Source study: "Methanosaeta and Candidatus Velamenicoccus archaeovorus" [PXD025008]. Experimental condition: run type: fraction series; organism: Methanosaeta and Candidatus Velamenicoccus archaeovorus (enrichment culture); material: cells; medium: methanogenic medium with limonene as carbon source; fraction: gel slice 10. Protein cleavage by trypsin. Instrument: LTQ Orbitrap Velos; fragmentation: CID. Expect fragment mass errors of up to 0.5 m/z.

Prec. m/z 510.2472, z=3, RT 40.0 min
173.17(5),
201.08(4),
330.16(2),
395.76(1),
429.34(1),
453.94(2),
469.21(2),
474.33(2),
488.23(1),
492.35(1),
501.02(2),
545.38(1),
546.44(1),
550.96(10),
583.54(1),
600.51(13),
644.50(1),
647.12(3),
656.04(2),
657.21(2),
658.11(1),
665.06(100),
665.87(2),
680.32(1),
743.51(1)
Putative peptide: SIEVYFGGDEKER
ID confidence: highly likely
Calculated mass: 1527.7205 Da
Share of listed intensity explained: 83%
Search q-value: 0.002
Measured neutral mass: 1527.720 Da
Annotation:
- 173.17: a2
- 201.08: b2
- 469.21: y8++
- 550.96: y9++
- 600.51: y10++
- 656.04: y11-H2O++
- 665.06: y11++